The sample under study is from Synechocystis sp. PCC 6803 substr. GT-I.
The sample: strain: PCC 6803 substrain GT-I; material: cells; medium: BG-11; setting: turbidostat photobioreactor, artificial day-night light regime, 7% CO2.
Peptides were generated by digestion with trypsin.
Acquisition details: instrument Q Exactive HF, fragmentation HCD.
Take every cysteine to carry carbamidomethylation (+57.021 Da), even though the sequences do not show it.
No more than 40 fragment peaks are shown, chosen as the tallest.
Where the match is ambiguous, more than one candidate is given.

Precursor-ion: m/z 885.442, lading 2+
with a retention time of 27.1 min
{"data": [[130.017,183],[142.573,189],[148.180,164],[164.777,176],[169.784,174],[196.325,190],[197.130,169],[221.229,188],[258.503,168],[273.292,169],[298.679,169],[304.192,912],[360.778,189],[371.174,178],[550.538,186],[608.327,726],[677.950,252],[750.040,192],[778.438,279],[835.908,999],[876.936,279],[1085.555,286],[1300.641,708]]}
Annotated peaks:
| m/z | ion |
|---|---|
| 197.130 | b2 |
| 371.174 | internal PMAA |
| 608.327 | y6 |
| 778.438 | y8 |
| 835.908 | y17²⁺ |
| 876.936 | precursor-NH3²⁺ |
| 1085.555 | y11 |
| 1300.641 | y13 |
Candidate sequences: {"VPMAASQGSYAVGPAHAR": "90%"}
Mods: none; Theoretical neutral mass: 1768.8679 Da; Bond coverage: 6 of 17; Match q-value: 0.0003; From protein: Slr0708 protein (slr0708, Q55972); Taxon: Synechocystis sp.; Observed mass: 1768.869 Da; Order not fixed by the main ion series: M3-A5, S6-Q7, G8-Y10, A11-V12, G13-R18